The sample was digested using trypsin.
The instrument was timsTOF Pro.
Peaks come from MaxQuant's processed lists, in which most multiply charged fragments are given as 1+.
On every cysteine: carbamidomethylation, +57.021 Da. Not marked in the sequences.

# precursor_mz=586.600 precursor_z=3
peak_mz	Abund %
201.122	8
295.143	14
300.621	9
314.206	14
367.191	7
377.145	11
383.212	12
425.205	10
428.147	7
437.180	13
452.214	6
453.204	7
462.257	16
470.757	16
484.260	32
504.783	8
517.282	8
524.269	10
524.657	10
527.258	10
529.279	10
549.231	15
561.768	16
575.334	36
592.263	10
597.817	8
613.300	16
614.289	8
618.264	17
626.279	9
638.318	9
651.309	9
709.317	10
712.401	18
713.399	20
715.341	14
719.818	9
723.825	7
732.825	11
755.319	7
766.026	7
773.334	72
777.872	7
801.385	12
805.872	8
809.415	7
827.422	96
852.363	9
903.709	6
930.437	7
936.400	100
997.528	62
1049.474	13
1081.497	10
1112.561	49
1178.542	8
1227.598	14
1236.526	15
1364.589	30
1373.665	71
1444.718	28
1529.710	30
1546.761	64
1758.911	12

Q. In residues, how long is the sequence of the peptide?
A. 14 residues in total.

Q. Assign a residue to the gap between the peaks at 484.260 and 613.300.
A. The residue mass of glutamate (E) is 129.043, which matches the gap of 129.040.

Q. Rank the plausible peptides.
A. FFVEGELYCETHAR - 0.99

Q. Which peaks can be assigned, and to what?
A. 295.143 -> b2, 383.212 -> y3, 484.260 -> y4, 613.300 -> y5, 709.317 -> b6, 723.825 -> y12-NH3 2+, 755.319 -> y6-H2O, 773.334 -> y6, 805.872 -> y13 2+, 936.400 -> y7, 1049.474 -> y8, 1178.542 -> y9, 1364.589 -> y11